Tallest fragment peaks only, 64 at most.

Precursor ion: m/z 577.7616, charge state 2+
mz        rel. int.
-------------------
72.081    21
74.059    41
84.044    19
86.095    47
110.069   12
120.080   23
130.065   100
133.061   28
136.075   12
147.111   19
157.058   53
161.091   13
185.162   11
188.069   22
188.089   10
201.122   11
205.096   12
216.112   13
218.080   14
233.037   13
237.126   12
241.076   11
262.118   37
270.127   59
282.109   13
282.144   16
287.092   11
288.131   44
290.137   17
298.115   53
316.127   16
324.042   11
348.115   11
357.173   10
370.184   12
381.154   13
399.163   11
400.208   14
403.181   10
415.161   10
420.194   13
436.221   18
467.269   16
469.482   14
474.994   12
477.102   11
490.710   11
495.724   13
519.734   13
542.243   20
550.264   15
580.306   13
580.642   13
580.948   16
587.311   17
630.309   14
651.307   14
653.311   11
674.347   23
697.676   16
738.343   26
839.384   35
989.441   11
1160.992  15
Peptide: EWTSTNAM(ox)AK
P(correct): 99%
Precursor mass error: +1.1 ppm
Cleavages seen: 6 of 9
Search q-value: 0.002
Residues the ladder does not order: E1-W2, A7-A9
Fragment assignments:
immonium T: 74.059
immonium E-H2O: 84.044
y1: 147.111
y2-NH3: 201.122
a2: 288.131
b2-H2O: 298.115
b2: 316.127
b3-H2O: 399.163
y8++: 420.194
y4: 436.221
y5: 550.264
y6-CH4SO: 587.311
y6: 651.307
y7: 738.343
y8: 839.384

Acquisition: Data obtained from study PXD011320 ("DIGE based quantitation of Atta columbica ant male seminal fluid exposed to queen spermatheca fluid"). The digesting enzyme was trypsin. The experiment used 6550 iFunnel Q-TOF LC/MS as its mass spectrometer.